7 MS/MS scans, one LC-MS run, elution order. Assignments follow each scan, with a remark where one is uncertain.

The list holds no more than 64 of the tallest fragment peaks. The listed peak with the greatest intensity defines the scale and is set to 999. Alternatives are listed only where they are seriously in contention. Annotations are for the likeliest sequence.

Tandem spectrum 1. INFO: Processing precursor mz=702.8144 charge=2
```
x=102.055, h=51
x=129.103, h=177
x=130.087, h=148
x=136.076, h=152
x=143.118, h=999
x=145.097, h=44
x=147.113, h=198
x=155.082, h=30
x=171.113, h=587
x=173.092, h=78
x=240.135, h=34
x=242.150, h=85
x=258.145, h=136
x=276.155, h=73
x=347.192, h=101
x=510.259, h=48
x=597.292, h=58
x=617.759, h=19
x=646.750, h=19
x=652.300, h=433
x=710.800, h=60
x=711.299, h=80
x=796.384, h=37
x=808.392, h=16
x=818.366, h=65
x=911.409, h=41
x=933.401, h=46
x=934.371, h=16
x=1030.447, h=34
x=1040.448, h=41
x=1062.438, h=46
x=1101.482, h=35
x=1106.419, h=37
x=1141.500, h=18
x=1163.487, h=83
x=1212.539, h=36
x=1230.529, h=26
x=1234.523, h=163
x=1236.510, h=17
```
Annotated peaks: 102.055 = imm E | 129.103 = y1-H2O | 130.087 = y1-NH3 | 136.076 = imm Y | 143.118 = a2 | 145.097 = int(AT-CO) | 147.113 = y1 | 155.082 = int(AT-H2O) | 171.113 = b2 | 173.092 = int(AT) | 242.150 = b3 | 258.145 = y2-H2O | 276.155 = y2 | 347.192 = y3 | 510.259 = y4 | 597.292 = y5 | 617.759 = y11²⁺ | 796.384 = y7 | 911.409 = y8 | 1062.438 = y9 | 1163.487 = y10 | 1234.523 = y11
First choice: AVATEDAQSYAEK with a sodium ion in place of a proton (+21.982 Da); the site is not settled, 0.90

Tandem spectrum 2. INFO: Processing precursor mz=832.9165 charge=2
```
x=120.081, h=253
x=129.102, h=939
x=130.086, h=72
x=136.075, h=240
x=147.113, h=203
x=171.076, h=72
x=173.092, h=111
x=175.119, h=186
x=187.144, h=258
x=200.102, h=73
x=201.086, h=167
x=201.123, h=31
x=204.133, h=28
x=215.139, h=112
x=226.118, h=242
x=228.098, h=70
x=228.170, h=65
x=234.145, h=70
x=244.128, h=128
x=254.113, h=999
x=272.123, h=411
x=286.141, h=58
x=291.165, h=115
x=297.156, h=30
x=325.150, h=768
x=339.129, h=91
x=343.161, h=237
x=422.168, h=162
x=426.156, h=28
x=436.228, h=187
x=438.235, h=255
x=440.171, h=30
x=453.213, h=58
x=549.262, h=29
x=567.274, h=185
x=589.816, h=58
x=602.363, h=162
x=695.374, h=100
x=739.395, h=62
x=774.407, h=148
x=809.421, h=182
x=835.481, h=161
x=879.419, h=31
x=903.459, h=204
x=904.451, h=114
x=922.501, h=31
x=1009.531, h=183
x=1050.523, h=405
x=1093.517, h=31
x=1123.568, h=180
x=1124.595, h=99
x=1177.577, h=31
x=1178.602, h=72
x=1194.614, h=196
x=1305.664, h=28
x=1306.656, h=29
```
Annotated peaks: 120.081 = imm F | 129.102 = y1-H2O | 130.086 = y1-NH3 | 147.113 = y1 | 171.076 = b2 | 173.092 = int(AT) | 200.102 = int(AQ) | 201.123 = int(SL) | 234.145 = y2 | 244.128 = a3 | 254.113 = b3-H2O | 272.123 = b3 | 291.165 = y3 | 325.150 = b4-H2O | 343.161 = b4 | 438.235 = y4 | 453.213 = b5-H2O | 549.262 = y5-H2O | 567.274 = y5 | 695.374 = y6 | 809.421 = y7 | 922.501 = y8 | 1009.531 = y9 | 1123.568 = y10 | 1177.577 = y11-NH3 | 1194.614 = y11
First choice: (fo)-AATAQANSLNKEFGSK, 0.90
PTMs: formylation on the N-terminus; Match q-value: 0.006

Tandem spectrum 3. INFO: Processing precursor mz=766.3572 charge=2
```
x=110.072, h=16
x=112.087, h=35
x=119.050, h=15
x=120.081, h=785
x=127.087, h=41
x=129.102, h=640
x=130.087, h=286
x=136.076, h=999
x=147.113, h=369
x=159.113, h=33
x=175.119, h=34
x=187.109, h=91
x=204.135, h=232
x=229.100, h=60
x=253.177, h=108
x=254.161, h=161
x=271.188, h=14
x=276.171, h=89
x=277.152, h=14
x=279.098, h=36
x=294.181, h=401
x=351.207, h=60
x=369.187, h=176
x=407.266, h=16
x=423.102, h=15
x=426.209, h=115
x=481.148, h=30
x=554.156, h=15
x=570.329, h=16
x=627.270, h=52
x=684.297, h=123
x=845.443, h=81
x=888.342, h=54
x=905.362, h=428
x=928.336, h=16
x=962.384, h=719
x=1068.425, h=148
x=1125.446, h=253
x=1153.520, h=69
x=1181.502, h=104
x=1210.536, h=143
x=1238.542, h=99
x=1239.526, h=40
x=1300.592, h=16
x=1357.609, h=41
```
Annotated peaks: 112.087 = imm R-NH3 | 120.081 = imm F | 129.102 = y1-H2O | 130.087 = y1-NH3 | 136.076 = imm Y | 147.113 = y1 | 254.161 = b2 | 276.171 = y2-H2O | 277.152 = y2-NH3 | 279.098 = int(YD) | 294.181 = y2 | 407.266 = y3 | 426.209 = b3 | 570.329 = y4 | 684.297 = b5 | 962.384 = b7 | 1125.446 = b8 | 1210.536 = a9 | 1238.542 = b9
First choice: RPD(cam)EEYDYLFK, 0.20; RPDE(cam)EYDYLFK, 0.20; RPDEE(cam)YDYLFK, 0.20; RPDEEYD(cam)YLFK, 0.10

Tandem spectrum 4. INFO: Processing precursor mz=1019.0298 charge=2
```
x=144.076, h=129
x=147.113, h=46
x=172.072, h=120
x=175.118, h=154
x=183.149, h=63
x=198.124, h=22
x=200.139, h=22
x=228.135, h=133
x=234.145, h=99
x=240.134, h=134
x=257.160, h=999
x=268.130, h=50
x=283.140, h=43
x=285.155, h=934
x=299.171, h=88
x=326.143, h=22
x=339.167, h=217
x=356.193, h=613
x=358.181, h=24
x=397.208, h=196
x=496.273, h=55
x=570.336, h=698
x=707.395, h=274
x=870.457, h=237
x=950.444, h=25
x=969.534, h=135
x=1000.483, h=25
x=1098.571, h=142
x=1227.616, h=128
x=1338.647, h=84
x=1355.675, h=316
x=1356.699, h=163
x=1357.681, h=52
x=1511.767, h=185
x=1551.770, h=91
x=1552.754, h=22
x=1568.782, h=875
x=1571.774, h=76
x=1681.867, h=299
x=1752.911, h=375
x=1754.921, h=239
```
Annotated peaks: 144.076 = a1 | 172.072 = b1 | 175.118 = y1 | 200.139 = int(VQ-CO) | 228.135 = int(VQ) | 257.160 = a2 | 268.130 = b2-NH3 | 283.140 = int(PNA) | 285.155 = b2 | 299.171 = int(NAL) | 339.167 = b3-NH3 | 356.193 = b3 | 570.336 = y5 | 707.395 = y6 | 870.457 = y7 | 969.534 = y8 | 1098.571 = y9 | 1227.616 = y10 | 1338.647 = y11-NH3 | 1355.675 = y11 | 1511.767 = y13 | 1568.782 = y14 | 1681.867 = y15 | 1752.911 = y16
First choice: (cam)-NIAIGGVQEEVYHPNALR, 0.85
PTMs: carbamidomethylation on the N-terminus; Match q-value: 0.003

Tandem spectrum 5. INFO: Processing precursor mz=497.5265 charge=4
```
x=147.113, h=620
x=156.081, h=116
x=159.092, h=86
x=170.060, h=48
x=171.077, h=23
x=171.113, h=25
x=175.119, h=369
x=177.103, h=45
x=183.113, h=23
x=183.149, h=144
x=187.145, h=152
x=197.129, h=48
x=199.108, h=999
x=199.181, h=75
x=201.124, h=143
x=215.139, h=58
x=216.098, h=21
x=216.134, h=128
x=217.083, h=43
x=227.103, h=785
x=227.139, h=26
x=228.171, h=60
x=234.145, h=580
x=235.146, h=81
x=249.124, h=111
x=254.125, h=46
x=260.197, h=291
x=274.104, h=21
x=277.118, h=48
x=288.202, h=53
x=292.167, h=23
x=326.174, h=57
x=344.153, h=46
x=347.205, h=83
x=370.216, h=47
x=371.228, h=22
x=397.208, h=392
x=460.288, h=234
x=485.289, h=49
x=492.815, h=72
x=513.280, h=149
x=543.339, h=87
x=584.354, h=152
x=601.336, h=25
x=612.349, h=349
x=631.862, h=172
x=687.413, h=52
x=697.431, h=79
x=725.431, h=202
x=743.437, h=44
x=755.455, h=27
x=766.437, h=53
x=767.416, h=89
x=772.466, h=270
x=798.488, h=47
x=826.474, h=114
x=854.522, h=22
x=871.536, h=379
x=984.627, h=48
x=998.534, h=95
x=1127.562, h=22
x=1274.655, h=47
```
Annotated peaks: 147.113 = y1 | 187.145 = int(TL-CO) | 197.129 = int(TL-H2O) | 199.108 = a2 | 215.139 = int(TL) | 217.083 = int(DT) | 227.103 = b2 | 228.171 = int(VK) | 249.124 = int(FE-CO) | 260.197 = y2 | 274.104 = int(GDT) | 277.118 = int(FE) | 292.167 = b5-H2O²⁺ | 326.174 = b3 | 371.228 = y3-H2O | 492.815 = y8²⁺ | 513.280 = int(NRIE) | 543.339 = y9²⁺ | 601.336 = b5 | 767.416 = y13²⁺ | 772.466 = y6 | 871.536 = y7 | 984.627 = y8
First choice: (+26)-AEVKFEGDTLVNRIELK, 0.90
PTMs: an acetaldehyde adduct on the N-terminus; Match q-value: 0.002

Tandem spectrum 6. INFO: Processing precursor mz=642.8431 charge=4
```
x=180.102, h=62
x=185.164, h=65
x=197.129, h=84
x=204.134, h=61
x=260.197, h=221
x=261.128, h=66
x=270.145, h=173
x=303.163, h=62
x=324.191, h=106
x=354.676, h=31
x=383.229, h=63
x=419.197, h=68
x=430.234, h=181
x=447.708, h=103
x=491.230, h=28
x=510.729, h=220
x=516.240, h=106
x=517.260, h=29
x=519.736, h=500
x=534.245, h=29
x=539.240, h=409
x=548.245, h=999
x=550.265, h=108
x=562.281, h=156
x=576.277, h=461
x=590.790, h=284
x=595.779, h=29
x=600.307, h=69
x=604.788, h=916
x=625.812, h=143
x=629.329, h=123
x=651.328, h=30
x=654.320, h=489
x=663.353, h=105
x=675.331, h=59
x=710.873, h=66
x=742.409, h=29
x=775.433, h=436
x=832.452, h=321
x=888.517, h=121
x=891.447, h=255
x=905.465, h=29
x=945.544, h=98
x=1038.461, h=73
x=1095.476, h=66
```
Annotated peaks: 260.197 = y2 | 261.128 = int(IM(ox)) | 354.676 = b5²⁺ | 447.708 = b7²⁺ | 539.240 = b9-H2O²⁺ | 548.245 = b9²⁺ | 595.779 = b10-H2O²⁺ | 604.788 = b10²⁺ | 654.320 = b11²⁺ | 775.433 = y7 | 888.517 = y8 | 1095.476 = b9
First choice: ELRD(cam)HADSNIVIM(ox)LIGNKTDLK, 0.15; E(cam)LRDHADSNIVIM(ox)LIGNKTDLK, 0.10; ELRDHAD(cam)SNIVIM(ox)LIGNKTDLK, 0.10; ELRDH(cam)ADSNIVIM(ox)LIGNKTDLK, 0.05

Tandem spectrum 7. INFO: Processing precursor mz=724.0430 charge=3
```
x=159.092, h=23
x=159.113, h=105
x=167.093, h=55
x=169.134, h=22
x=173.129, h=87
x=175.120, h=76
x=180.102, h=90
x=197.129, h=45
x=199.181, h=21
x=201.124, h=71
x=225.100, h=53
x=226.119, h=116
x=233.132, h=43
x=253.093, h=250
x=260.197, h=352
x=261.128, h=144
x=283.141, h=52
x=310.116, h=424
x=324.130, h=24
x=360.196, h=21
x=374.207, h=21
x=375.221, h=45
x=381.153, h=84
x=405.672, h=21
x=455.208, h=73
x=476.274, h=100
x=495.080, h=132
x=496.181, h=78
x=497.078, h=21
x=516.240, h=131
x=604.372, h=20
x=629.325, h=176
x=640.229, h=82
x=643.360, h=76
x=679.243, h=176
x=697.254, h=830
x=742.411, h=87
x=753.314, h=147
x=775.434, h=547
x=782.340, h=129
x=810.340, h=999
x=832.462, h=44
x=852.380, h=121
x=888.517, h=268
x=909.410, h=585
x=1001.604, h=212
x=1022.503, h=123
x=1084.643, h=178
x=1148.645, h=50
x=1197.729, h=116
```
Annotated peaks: 233.132 = int(IM(ox)-CO) | 260.197 = y2 | 261.128 = int(IM(ox)) | 310.116 = b2 | 324.130 = int(HAD) | 360.196 = int(VIM(ox)) | 375.221 = y3 | 381.153 = b3 | 405.672 = b7²⁺ | 455.208 = b8²⁺ | 476.274 = y4 | 496.181 = b4 | 604.372 = y5 | 679.243 = b6-H2O | 697.254 = b6 | 775.434 = y7 | 782.340 = a7 | 810.340 = b7 | 888.517 = y8 | 909.410 = b8 | 1001.604 = y9 | 1022.503 = b9 | 1084.643 = y10-CH4SO | 1148.645 = y10 | 1197.729 = y11-CH4SO
First choice: (cam)-DHADSNIVIM(ox)LIGNKTDLK, 0.30; D(cam)HADSNIVIM(ox)LIGNKTDLK, 0.25; DH(cam)ADSNIVIM(ox)LIGNKTDLK, 0.10

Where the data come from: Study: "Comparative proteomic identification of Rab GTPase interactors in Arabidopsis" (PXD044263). Origin (species): Arabidopsis thaliana. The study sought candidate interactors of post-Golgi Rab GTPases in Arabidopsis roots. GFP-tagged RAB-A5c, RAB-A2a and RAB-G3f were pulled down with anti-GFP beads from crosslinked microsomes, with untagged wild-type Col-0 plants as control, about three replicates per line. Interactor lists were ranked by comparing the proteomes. The sample: strain: Col-0; material: roots; treatment: naphthyl acetic acid; dose: 5 µM; time: 3 days after treatment (17 days growth); medium: 0.3x Murashige and Skoog, 1% sucrose, liquid; extract: anti-GFP co-immunoprecipitation of crosslinked microsomes. Digestion: trypsin. Data were collected on Q Exactive.